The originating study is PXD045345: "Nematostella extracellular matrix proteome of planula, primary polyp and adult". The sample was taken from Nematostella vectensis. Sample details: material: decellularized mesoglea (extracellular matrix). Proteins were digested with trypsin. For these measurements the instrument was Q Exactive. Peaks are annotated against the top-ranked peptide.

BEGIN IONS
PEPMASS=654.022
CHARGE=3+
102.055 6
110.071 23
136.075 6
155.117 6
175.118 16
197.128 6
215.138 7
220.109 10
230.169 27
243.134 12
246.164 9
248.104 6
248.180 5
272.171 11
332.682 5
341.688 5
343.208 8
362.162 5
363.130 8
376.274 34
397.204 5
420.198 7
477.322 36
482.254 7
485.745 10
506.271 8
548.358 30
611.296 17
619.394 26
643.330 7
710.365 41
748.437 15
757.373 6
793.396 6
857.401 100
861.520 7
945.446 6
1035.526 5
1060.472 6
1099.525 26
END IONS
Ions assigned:
- 376.274: y1 +K(+229.16)
- 477.322: y2 +T
- 548.358: y3 +A
- 619.394: y4 +A
- 748.437: y5 +E
- 861.520: y6 +L
- 482.254: b2 +(+229.16)-HD
- 611.296: b3 +E
- 710.365: b4 +V
- 857.401: b5 +M(+15.99)
- 485.745: b6^2 +L
- 1099.525: b7 +E
- 793.396: b5-CH4SO
- 420.198: b5-H2O^2
- 1035.526: b7-CH4SO
- 215.138: int LE-CO
- 243.134: int LE
- 102.055: imm(E)
- 110.071: imm(H)
- 230.169: intact tag
ID: (+229.16)-HDEVM(+15.99)LELEAATK(+229.16) (0.99)
Modifications: a TMT 6/10/11-plex tag on the N-terminus, oxidation on M5 and a TMT 6/10/11-plex tag on K13; Chemical formula: C79[13C]8H144N18[15N]2O28S; Calculated mass: 1959.0389 Da; Cleavages seen: 11 of 12; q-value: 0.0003; Stretches of unproven order: H1-D2